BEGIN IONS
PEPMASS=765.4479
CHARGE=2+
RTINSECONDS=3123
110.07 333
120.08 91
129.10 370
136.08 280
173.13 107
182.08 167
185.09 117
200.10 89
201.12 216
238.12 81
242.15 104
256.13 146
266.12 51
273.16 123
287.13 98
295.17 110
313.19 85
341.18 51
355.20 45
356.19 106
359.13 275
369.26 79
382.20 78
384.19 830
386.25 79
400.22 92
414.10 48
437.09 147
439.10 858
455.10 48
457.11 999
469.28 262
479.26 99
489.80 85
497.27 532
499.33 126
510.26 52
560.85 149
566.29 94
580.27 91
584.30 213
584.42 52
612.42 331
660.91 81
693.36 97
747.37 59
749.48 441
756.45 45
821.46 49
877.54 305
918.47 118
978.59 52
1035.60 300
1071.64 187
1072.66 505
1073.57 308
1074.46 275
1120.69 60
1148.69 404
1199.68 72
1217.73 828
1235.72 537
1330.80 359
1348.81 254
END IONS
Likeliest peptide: RTKLLHQTGLSLY (0.99)
Modifications: none | Molecular formula: C69H116N20O19 | Matched intensity: 34% | Backbone bonds with an ion: 10 of 12 | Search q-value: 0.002 | Organism: Homo sapiens | Neutral mass: 1528.881 Da | Order not fixed by the main ion series: R1-K3
Fragment annotation: imm H (110.07) | imm Y (136.08) | y1+ (182.08) | int QTG (287.13) | y2+ (295.17) | y3+ (382.20) | b3+ (386.25) | int QTGL (400.22) | b8++ (489.80) | b4+ (499.33) | a5+ (584.42) | b5+ (612.42) | b6+ (749.48) | prec-H2O++ (756.45) | b7+ (877.54) | y8+ (918.47) | b8+ (978.59) | b9+ (1035.60) | a10+ (1120.69) | b10+ (1148.69) | b11+ (1235.72) | b12-H2O+ (1330.80) | b12+ (1348.81)

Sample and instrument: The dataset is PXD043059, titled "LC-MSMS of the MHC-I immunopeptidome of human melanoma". Source organism: Homo sapiens. Note that the peptides were measured with no protease digestion. The measurements were made on orbitrap.